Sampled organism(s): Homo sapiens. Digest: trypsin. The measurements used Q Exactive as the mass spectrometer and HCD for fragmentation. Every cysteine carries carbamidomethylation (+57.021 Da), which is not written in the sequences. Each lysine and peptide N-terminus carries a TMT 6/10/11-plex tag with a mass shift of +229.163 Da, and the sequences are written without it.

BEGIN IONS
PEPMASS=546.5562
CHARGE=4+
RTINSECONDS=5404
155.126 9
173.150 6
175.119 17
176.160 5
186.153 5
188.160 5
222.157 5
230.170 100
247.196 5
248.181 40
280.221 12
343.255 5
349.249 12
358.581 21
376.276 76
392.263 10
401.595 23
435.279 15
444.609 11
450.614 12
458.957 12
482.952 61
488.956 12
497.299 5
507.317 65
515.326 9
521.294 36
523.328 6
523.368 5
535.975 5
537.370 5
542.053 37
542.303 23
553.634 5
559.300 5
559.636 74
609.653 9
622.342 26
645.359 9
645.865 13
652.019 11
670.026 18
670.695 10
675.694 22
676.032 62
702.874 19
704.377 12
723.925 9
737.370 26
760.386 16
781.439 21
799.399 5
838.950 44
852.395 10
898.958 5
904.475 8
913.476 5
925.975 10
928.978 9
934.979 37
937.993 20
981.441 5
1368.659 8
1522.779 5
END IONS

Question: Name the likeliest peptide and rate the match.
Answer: KKEEEDDDMK
Estimated confidence: confident, 99%

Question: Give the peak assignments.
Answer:
  230.170 cleaved tag
  358.581 b3+++
  376.276 y1+
  401.595 b4+++
  444.609 b5+++
  482.952 b6+++
  507.317 y2+
  521.294 b7+++
  537.370 b3++
  542.053 p-H2O++++
  542.303 p-NH3++++
  559.636 b8+++
  622.342 y3+
  723.925 b6++
  737.370 y4+
  781.439 b7++
  838.950 b8++
  852.395 y5+
  904.475 b9++
  981.441 y6+

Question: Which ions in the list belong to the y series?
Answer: y1, y2, y3, y4, y5 and y6.

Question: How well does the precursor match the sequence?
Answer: Calc. m/z 546.5563, error -0.3 ppm.

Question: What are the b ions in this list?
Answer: b3, b4, b5, b6, b7, b8 and b9.